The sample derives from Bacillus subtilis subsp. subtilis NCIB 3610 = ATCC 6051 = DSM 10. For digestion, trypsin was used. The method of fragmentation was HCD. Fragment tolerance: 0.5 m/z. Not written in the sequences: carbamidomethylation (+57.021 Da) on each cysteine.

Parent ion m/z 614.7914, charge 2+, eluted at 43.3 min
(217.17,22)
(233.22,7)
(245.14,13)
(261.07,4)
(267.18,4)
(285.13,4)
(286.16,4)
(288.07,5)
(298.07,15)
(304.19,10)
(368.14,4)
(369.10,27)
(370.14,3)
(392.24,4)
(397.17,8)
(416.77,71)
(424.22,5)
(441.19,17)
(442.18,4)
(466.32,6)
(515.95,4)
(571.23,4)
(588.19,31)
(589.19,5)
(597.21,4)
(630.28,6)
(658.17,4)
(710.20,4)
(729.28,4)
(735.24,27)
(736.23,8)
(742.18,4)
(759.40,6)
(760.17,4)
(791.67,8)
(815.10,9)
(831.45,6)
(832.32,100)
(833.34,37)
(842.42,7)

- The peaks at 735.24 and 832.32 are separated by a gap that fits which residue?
  That is a gap of 97.08, so it matches proline (P) (residue mass 97.05).

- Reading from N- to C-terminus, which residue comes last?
  R, arginine.

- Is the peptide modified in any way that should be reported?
  Yes. Modification(s): cyclisation to pyroglutamate on the N-terminus.

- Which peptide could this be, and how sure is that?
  {"(-17.03)-QADVPFFHER": "near certain"}

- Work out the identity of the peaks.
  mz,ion
304.19,y2
441.19,y3
588.19,y4
735.24,y5
368.14,y5 2+
832.32,y6
416.77,y6 2+
298.07,b3
397.17,b4
424.22,y3-NH3
571.23,y4-NH3
369.10,a4
442.18,y3 isotope
589.19,y4 isotope
736.23,y5 isotope
833.34,y6 isotope

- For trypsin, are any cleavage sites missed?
  The peptide contains none.

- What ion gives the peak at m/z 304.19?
  The peak at m/z 304.19 is assigned to y2, which represents the last 2 residues (ER), charge 1+.

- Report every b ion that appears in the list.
  b3 and b4.